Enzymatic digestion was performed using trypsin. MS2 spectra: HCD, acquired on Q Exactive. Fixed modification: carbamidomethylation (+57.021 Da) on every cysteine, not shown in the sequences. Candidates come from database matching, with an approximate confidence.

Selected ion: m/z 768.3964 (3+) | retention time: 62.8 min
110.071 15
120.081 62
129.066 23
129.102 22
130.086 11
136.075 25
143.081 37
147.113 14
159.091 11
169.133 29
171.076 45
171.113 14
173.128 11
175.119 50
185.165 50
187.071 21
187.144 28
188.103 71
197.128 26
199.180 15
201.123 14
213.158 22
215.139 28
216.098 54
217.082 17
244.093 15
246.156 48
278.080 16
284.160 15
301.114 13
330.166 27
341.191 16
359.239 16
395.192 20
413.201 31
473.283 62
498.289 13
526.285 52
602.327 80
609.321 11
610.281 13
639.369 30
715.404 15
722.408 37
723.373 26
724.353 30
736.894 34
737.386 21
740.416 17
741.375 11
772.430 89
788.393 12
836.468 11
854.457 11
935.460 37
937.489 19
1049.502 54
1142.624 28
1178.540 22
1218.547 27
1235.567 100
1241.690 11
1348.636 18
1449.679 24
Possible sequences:
1. NTPVSELITLGENM(diox)GLENLAR | strong, 90%
PTMs: dioxidation on M14 | Molecular formula: C96H163N27O36S | Theoretical neutral mass: 2302.1475 Da | Neutral mass: 2302.167 Da | Order not shown by the fragments: N1-T2, P3-L7
Ions assigned: 169.133 internal-PV-CO, 171.113 internal-LG, 175.119 y1, 187.071 internal-GE, 187.144 internal-IT-CO, 188.103 a2, 197.128 internal-PV, 215.139 internal-IT, 216.098 b2, 217.082 internal-SE, 244.093 internal-EN, 246.156 y2, 278.080 internal-NM(diox), 284.160 internal-PVS, 301.114 internal-GEN, 330.166 internal-SEL, 359.239 y3, 395.192 b4-NH3, 413.201 internal-PVSE, 473.283 y4, 526.285 internal-PVSEL, 602.327 y5, 610.281 b6-H2O, 639.369 internal-PVSELI, 715.404 y6, 723.373 b7-H2O, 724.353 b7-NH3, 741.375 b7, 772.430 y7, 854.457 b8, 935.460 y8, 937.489 b9-H2O, 1049.502 y9, 1178.540 y10, 1218.547 y11-NH3, 1235.567 y11, 1348.636 y12, 1449.679 y13